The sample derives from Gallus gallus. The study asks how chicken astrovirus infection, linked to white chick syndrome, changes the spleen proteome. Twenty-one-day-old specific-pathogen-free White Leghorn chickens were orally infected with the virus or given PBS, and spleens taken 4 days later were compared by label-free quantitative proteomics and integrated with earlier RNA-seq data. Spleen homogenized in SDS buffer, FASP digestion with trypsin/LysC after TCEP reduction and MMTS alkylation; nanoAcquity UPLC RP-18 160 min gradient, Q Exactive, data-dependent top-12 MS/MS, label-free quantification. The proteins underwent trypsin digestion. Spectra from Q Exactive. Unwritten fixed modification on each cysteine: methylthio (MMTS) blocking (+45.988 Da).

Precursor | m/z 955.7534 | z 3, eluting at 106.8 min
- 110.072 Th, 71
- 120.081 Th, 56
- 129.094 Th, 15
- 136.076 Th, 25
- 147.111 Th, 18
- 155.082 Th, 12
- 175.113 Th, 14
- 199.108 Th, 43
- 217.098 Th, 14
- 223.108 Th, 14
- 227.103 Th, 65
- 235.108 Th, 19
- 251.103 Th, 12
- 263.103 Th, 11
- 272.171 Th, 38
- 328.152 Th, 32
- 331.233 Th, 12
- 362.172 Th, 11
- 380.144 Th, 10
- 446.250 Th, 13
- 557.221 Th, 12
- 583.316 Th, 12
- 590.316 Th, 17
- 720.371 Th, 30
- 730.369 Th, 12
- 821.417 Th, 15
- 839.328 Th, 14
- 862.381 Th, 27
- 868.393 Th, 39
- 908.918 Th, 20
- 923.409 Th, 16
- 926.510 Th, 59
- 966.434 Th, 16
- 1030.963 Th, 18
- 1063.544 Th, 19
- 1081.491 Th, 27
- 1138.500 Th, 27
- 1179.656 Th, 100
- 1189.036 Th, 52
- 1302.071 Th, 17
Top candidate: FDPETNTEDSCTYHPGVPVFHDALK, probability 0.99
Elemental formula: C126H181N31O42S2 | Intensity explained: 71% | Backbone bonds with an ion: 12 of 24 | Source protein: Cysteine and histidine-rich domain-containing protein 1 (CHORDC1, Q5ZML4) | Residues: 14-38 | Taxon: Gallus gallus
Peak assignments: 110.072 H immonium; 120.081 F immonium; 136.076 Y immonium; 147.111 y1; 155.082 int. PG; 199.108 int. PE-CO; 227.103 int. PE; 235.108 a2; 263.103 b2; 328.152 int. PET; 331.233 y3; 583.316 y5; 868.393 y23+++; 908.918 y16++; 926.510 y8; 966.434 y17++; 1030.963 y18++; 1081.491 y19++; 1138.500 y20++; 1179.656 y11; 1189.036 y21++; 1302.071 y23++